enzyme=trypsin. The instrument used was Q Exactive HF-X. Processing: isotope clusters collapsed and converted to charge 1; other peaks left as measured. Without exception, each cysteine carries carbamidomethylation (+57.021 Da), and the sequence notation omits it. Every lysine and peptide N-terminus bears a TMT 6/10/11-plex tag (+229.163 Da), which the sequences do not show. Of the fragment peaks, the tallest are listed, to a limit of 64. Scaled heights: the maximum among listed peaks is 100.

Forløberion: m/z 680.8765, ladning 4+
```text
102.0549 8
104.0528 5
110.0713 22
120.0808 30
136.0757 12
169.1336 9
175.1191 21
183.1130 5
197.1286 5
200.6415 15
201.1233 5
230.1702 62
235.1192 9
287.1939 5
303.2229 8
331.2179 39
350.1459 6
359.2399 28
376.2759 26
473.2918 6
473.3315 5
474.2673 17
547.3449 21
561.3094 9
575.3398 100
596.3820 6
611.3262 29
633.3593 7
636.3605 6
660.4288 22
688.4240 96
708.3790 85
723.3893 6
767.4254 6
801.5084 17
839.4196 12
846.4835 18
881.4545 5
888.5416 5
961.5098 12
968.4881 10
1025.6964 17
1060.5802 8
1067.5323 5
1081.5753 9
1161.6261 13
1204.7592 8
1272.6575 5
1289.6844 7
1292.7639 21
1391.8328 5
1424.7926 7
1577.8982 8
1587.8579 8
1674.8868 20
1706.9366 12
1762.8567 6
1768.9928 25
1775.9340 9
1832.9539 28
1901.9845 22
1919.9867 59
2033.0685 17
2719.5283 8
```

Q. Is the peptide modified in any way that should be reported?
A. No, none.

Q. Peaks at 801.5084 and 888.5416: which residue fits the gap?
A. The peaks are 87.0332 apart, matching serine (S) with residue mass 87.0320.

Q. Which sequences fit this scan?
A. {"TPFLLSGTSYKDLMPHDLAR": 0.99}

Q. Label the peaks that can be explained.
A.
* 175.1191 = y1 +R
* 359.2399 = y3 +LA
* 474.2673 = y4 +D
* 611.3262 = y5 +H
* 708.3790 = y6 +P
* 839.4196 = y7 +M
* 1067.5323 = y9 +DL
* 1424.7926 = y10 +K
* 1587.8579 = y11 +Y
* 1674.8868 = y12 +S
* 1775.9340 = y13 +T
* 1832.9539 = y14 +G
* 1919.9867 = y15 +S
* 2033.0685 = y16 +L
* 331.2179 = b1 +T
* 575.3398 = b3 +PF
* 688.4240 = b4 +L
* 801.5084 = b5 +L
* 888.5416 = b6 +S
* 1768.9928 = b12
* 1901.9845 = y15-H2O
* 303.2229 = a1
* 547.3449 = a3
* 660.4288 = a4
* 183.1130 = int. LS-H2O
* 201.1233 = int. LS
* 235.1192 = int. PH
* 350.1459 = int. PHD
* 473.2918 = int. KD
* 636.3605 = int. YKD
* 723.3893 = int. SYKD
* 104.0528 = Imm-M
* 110.0713 = Imm-H
* 120.0808 = Imm-F
* 136.0757 = Imm-Y
* 230.1702 = whole tag

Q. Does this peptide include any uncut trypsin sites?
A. The number of missed sites is 1: after K11.

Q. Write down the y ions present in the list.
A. y1, y3, y4, y5, y6, y7, y9, y10, y11, y12, y13, y14, y15 and y16.

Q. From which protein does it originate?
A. Trifunctional enzyme subunit beta, mitochondrial (HADHB, P55084), residues 62 to 81.

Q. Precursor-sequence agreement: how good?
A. Using the theoretical m/z of 680.8766, one obtains an error of -0.2 ppm.